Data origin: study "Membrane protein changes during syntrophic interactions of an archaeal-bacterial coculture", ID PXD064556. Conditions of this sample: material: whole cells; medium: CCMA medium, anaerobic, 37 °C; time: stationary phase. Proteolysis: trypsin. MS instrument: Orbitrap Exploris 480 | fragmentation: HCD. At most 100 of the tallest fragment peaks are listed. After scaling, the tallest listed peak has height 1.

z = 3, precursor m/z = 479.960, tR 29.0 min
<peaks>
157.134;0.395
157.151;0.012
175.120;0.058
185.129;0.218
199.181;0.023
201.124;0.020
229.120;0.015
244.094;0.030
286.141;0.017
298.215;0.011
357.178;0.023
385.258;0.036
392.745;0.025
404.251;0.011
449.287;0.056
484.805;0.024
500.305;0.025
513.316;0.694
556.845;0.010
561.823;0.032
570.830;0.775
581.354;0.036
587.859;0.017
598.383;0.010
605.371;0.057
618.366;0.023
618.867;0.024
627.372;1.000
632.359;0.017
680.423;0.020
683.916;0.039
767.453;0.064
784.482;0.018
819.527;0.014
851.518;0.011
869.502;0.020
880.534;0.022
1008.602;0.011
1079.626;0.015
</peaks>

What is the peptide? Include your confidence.
ALLDGALSVGRPLR (near certain)

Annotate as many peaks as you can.
- a2, 157.134
- y1, 175.120
- b2, 185.129
- int(LS), 201.124
- int(LD), 229.120
- int(DGA), 244.094
- int(LDG), 286.141
- b3, 298.215
- int(LDGA), 357.178
- y3, 385.258
- y7++, 392.745
- y8++, 449.287
- y9++, 484.805
- y10++, 513.316
- y11-H2O++, 561.823
- y11++, 570.830
- y5-NH3, 581.354
- y5, 598.383
- y12-H2O++, 618.366
- y12-H2O++ 13C, 618.867
- y12++, 627.372
- y6-NH3, 680.423
- y13++, 683.916
- y7-NH3, 767.453
- y7, 784.482
- y8-NH3, 880.534
- y10-NH3, 1008.602

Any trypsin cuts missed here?
No site was missed.

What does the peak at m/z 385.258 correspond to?
m/z 385.258 represents y3, namely the last 3 residues (PLR), charge 1+.

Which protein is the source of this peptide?
Glucose-6-phosphate isomerase (pgi, Q725H4, Nitratidesulfovibrio vulgaris), residues 219 to 232.